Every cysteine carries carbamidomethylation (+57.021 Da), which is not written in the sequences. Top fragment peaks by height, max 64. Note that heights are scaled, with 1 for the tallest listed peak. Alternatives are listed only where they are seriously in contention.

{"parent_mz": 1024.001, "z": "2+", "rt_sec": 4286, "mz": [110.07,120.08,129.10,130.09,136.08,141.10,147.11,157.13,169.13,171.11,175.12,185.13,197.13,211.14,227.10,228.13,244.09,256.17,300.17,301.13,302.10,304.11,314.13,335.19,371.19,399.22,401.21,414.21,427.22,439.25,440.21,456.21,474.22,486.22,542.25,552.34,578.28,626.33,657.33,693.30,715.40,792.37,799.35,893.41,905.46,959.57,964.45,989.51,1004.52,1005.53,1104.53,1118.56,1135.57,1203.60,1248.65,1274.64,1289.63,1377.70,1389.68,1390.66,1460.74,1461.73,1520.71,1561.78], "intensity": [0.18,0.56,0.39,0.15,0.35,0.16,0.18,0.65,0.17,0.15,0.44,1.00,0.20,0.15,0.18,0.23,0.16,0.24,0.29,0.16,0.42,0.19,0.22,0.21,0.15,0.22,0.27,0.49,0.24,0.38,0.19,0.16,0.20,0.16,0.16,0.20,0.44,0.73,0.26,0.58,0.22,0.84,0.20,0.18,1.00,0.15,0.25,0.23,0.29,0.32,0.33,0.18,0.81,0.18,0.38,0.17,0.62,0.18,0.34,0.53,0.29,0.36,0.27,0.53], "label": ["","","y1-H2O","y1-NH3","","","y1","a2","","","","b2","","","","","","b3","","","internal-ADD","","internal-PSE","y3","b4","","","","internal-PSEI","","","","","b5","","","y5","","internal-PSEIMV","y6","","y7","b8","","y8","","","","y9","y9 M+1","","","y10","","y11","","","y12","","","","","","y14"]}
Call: ALADDPSEIMVIVDNETSK [99%]
Mods: none; Formula: C86H143N21O34S; Theoretical neutral mass: 2045.9827 Da; Matched intensity: 48%; Cleavages seen: 14 of 18; Source protein: Preprotein translocase subunit TatB (GQ588_14790, A0A857DN45); Measured neutral mass: 2045.987 Da

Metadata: The sample analysed here came from Dehalobacter restrictus. The protease here was trypsin. The instrument in this experiment was Orbitrap Exploris 480; ions were fragmented by HCD.